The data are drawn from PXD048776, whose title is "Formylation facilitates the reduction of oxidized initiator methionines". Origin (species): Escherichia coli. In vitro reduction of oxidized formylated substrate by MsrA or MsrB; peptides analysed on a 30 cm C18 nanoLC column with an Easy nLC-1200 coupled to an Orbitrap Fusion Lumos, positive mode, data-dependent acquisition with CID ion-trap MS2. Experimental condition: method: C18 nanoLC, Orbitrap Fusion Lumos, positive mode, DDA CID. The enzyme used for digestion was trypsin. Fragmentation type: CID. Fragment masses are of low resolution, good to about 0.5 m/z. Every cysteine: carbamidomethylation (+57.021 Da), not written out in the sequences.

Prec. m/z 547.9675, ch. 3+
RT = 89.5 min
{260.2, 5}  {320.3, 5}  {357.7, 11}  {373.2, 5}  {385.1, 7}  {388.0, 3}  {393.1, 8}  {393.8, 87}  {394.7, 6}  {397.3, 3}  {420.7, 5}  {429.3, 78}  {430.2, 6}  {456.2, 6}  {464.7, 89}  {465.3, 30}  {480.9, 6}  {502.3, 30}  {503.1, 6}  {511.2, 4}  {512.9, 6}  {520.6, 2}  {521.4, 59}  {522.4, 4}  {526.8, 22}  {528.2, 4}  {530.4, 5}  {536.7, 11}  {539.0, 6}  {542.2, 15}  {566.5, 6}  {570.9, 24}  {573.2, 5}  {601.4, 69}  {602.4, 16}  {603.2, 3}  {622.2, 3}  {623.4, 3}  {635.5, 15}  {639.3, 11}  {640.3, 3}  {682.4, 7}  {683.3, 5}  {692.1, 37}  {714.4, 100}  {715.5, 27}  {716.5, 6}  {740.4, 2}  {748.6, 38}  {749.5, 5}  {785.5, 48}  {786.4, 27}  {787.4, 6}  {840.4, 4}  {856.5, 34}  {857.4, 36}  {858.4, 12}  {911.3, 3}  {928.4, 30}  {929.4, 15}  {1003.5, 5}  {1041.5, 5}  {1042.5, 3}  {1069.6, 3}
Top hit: PLDANQM[Oxidation]AALVELLK
Estimated confidence: 99%
Chemical formula: C72H124N18O23S
Monoisotopic mass: 1640.8807 Da
Mass error: -0.0 ppm
Bonds covered: 11 of 14
Source protein: Aconitate hydratase B (acnB, P36683)
Residues: 21-35
Annotated peaks: y2+ +LK 260.2 | y3+ +L 373.2 | y4+ +E 502.3 | y5+ +V 601.4 | y6+ +L 714.4 | y6++ 357.7 | y7+ +A 785.5 | y7++ 393.1 | y8+ +A 856.5 | y9+ +M[Oxidation] 1003.5 | y10++ +Q 566.5 | y11++ +N 623.4 | b4+ 397.3 | b5+ +N 511.2 | b6+ +Q 639.3 | b8+ +M[Oxidation]A 857.4 | b9+ +A 928.4 | b9++ 464.7 | b10+ +L 1041.5 | b10++ 521.4 | b11++ +V 570.9 | b12++ +E 635.5 | b13++ +L 692.1 | b14++ +L 748.6 | b6-NH3+ 622.2 | b8-NH3+ 840.4 | b9-NH3+ 911.3 | prec-H2O+++ 542.2 | y4+ isotope 503.1 | y5+ isotope 602.4 | b6+ isotope 640.3 | y6+ isotope 715.5 | y7+ isotope 786.4 | b8+ isotope 858.4 | b9+ isotope 929.4 | b10+ isotope 1042.5